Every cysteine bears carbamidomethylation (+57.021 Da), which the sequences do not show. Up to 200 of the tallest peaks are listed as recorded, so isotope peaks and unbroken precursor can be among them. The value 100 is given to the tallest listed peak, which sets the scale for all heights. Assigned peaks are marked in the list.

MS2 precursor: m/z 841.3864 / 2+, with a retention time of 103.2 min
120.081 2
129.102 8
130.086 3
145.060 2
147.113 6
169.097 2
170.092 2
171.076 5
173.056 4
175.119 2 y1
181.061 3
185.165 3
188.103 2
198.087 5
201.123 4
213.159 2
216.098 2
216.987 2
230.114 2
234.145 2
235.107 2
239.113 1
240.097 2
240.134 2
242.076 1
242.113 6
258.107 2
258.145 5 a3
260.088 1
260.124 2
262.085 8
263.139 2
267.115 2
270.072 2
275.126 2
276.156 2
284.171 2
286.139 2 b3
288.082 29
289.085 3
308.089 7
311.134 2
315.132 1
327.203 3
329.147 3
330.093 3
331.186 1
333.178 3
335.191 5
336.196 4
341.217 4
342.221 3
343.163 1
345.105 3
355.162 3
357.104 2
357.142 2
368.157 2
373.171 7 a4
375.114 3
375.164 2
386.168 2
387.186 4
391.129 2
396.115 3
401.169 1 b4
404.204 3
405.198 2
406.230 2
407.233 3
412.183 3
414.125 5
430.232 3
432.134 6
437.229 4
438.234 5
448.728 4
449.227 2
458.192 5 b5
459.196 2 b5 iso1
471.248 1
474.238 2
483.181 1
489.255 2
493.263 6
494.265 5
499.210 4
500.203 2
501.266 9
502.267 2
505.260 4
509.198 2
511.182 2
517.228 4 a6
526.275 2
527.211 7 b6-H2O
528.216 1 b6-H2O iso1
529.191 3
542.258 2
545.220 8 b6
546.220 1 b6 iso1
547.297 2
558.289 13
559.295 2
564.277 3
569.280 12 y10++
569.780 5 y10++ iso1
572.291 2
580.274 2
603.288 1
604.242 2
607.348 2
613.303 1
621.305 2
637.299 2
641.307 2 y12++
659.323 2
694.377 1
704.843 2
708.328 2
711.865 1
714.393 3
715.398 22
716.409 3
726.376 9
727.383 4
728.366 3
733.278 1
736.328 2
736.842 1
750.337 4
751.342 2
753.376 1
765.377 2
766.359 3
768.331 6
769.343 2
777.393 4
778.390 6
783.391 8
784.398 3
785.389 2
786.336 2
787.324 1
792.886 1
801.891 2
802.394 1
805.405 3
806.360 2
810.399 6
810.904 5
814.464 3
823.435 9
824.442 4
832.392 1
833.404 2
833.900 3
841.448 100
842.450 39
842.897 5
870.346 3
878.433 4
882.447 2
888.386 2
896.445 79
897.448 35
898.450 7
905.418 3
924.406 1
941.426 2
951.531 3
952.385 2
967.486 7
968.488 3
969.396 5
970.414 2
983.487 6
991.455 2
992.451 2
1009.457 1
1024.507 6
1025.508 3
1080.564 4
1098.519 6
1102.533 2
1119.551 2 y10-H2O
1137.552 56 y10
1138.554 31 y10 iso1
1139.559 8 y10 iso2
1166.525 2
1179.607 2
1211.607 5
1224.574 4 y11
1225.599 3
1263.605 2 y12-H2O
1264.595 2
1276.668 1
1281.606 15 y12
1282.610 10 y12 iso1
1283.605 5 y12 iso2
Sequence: IGDDGSDGASEYVLQR
Est. probability: 0.60
Not ruled out: none found

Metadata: The sample is from Danio rerio. Protease for the digest: trypsin. The instrument in this experiment was Q Exactive.